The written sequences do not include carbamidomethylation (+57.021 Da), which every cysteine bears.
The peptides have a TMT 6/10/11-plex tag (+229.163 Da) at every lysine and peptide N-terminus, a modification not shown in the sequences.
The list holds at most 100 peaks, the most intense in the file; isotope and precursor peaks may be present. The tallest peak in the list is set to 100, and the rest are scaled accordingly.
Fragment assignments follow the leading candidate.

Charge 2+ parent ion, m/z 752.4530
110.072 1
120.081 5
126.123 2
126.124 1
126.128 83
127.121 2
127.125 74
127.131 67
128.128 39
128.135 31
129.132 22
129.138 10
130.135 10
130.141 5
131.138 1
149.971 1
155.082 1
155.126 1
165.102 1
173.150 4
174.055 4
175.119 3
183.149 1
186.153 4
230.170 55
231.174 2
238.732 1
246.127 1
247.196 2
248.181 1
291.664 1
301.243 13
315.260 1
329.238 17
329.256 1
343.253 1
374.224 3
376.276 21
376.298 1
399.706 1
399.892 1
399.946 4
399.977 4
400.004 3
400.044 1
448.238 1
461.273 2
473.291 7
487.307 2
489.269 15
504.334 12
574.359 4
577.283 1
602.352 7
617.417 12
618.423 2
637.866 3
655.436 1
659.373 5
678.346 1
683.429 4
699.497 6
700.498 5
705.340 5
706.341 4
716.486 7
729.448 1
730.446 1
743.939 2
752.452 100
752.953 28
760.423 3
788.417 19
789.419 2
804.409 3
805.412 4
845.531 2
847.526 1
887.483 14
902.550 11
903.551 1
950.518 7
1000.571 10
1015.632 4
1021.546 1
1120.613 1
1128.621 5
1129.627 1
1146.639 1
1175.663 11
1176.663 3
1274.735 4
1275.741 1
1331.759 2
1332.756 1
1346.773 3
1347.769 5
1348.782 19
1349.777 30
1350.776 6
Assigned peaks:
- y1 +K, 376.276
- y2 +Q, 504.334
- y3 +L, 617.417
- y4 +V, 716.486
- y5 +E, 845.531
- y6 +G, 902.550
- y7 +L, 1015.632
- y8 +C, 1175.663
- b1 +V, 329.238
- b2 +C, 489.269
- b3 +L, 602.352
- b4 +G, 659.373
- b5 +E, 788.417
- b6 +V, 887.483
- b7 +L, 1000.571
- b8 +Q, 1128.621
- y2-NH3, 487.307
- a1, 301.243
- a2, 461.273
- a3, 574.359
- a5, 760.423
- p-NH3^2, 743.939
- p^2, 752.452
- tag ion, 230.170
- reporter, 126.123
- reporter, 126.124
- reporter, 126.128
- reporter, 127.121
- reporter, 127.125
- reporter, 127.131
- reporter, 128.128
- reporter, 128.135
- reporter, 129.132
- reporter, 129.138
- reporter, 130.135
- reporter, 130.141
- reporter, 131.138
- tag ion+i, 231.174
- y3+i, 618.423
- p^2+i, 752.953
- b5+i, 789.419
- y6+i, 903.551
- b8+i, 1129.627
- y8+i, 1176.663
Proposed sequence: VCLGEVLQK
Confidence in the match: confident
Next best: none
Mods: only the fixed ones
Chemical formula: C61[13C]8H120N14[15N]2O18S
Calculated monoisotopic mass: 1502.8896 Da
Precursor mass error: +1.2 ppm
Species: Rattus norvegicus
Observed mass: 1502.891 Da
Residues the ladder does not order: none

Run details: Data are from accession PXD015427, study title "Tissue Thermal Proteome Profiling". Sample: Rattus norvegicus. Proteins were subjected to digestion with trypsin. The peptide ions were fragmented by HCD; the mass spectrometer was Q Exactive.